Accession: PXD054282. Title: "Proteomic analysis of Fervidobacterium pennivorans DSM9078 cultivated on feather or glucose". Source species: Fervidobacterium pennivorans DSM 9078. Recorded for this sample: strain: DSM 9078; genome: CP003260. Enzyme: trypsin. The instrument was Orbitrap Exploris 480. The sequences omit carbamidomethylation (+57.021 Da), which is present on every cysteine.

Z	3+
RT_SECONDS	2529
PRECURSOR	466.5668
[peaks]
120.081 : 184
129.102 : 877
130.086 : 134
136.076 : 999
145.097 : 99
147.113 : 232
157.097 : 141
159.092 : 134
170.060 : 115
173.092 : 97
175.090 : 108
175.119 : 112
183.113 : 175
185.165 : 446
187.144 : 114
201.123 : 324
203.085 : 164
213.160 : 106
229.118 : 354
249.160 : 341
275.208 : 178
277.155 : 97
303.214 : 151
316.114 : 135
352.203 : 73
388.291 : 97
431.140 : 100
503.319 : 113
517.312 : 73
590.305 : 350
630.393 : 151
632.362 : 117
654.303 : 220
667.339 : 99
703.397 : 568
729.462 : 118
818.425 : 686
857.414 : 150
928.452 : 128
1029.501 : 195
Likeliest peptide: WPNDIYYNGKK (low)
Neutral mass: 1396.679 Da
Annotation: 129.102 (y1-H2O), 130.086 (y1-NH3), 136.076 (imm Y), 147.113 (y1), 159.092 (imm W), 275.208 (y2)